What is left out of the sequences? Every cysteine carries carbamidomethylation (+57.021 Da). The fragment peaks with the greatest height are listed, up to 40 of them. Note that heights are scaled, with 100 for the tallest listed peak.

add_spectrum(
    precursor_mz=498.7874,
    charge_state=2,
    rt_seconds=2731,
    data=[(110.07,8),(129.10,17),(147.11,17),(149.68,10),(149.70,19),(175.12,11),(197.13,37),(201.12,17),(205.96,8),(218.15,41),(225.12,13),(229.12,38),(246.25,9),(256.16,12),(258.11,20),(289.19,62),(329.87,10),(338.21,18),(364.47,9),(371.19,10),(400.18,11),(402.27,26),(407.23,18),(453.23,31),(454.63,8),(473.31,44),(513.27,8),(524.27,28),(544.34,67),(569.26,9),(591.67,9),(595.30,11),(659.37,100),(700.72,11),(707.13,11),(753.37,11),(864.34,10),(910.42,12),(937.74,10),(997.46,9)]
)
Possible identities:
1. (-18.01)-ELLDAAIAAK (favoured)
Peak annotations: 129.10 [y(1)-H2O]; 147.11 [y(1)]; 197.13 [a(2)]; 201.12 [y(2)-NH3]; 218.15 [y(2)]; 225.12 [b(2)]; 229.12 [int. LD]; 256.16 [int. AAI]; 258.11 [int. DAA]; 289.19 [y(3)]; 338.21 [b(3)]; 371.19 [int. LDAA]; 402.27 [y(4)]; 453.23 [b(4)]; 473.31 [y(5)]; 524.27 [b(5)]; 544.34 [y(6)]; 595.30 [b(6)]; 659.37 [y(7)]

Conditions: Digested with trypsin. Instrument and fragmentation method: Orbitrap Fusion Lumos, HCD.